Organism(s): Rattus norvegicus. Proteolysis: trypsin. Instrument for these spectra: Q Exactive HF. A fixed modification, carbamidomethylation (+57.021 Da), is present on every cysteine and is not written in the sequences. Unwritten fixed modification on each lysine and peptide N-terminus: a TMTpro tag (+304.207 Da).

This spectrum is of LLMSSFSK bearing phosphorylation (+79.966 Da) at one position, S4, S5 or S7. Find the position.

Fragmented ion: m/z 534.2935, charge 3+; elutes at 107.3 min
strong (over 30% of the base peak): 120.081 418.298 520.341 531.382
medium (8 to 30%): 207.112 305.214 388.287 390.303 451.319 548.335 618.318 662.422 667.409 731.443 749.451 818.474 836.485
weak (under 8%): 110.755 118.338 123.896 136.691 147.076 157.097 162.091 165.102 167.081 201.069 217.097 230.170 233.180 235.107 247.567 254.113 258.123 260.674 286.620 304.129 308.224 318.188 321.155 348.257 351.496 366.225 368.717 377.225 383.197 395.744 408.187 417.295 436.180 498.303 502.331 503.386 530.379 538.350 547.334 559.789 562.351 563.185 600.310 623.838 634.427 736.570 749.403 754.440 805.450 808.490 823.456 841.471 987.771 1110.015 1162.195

S7 accounts for y3^2 at 383.197, y2 at 618.318 and b5 at 836.485, which S5 cannot do. y2 at 618.318, b4 at 749.451 and b5 at 836.485 will fit S7 but will not fit S4. The modification is located at S7, i.e. LLMSSFS[Phospho]K.

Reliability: firm, 99%
Peak identities: y1 at 451.319, y2 at 618.318, y3^2 at 383.197, b1 at 418.298, b2 at 531.382, b3 at 662.422, b4 at 749.451, b5 at 836.485, y2-H3PO4 at 520.341, y2-H2O at 600.310, y2-H3PO4^2 at 260.674, y3-H3PO4 at 667.409, y4-H3PO4 at 754.440, y5-H3PO4 at 841.471, b4-H2O at 731.443, b5-H2O at 818.474, a1 at 390.303, a2 at 503.386, a3 at 634.427, a5 at 808.490, internal SF-CO at 207.112, internal SF-H2O at 217.097, internal SF at 235.107, F immonium at 120.081, tag ion at 305.214